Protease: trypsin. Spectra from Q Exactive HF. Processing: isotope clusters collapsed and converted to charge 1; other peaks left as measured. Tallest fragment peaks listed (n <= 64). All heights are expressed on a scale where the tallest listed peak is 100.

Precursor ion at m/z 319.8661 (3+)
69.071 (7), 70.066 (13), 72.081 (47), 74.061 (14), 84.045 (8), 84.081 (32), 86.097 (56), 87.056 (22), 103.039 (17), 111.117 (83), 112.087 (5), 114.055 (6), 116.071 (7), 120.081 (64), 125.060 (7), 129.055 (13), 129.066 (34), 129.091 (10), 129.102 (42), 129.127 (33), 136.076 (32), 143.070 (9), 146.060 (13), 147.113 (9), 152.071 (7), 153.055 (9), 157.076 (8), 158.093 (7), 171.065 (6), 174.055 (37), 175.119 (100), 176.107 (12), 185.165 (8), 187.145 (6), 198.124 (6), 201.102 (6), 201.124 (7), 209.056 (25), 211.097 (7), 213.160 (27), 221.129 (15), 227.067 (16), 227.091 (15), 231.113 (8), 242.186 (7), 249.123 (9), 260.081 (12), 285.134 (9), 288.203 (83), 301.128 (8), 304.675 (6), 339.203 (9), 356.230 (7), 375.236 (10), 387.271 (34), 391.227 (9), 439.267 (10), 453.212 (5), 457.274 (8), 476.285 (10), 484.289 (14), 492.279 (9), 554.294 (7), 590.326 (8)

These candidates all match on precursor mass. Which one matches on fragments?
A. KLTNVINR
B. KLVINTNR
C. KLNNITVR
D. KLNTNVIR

Chosen: D (KLNTNVIR). Tally of matched b and y ions: 3 for A, 2 for B, 4 for C and 6 for D.

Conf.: 99%
Identified fragments: 72.08 (imm. V) | 74.06 (imm. T) | 84.08 (imm. K-NH3) | 86.10 (imm. L/I) | 87.06 (imm. N) | 112.09 (imm. R-NH3) | 158.09 (y1-NH3) | 175.12 (y1) | 242.19 (b2) | 288.20 (y2) | 339.20 (b3-NH3) | 356.23 (b3) | 387.27 (y3) | 439.27 (b4-H2O) | 457.27 (b4) | 484.29 (y4-NH3) | 554.29 (b5-NH3)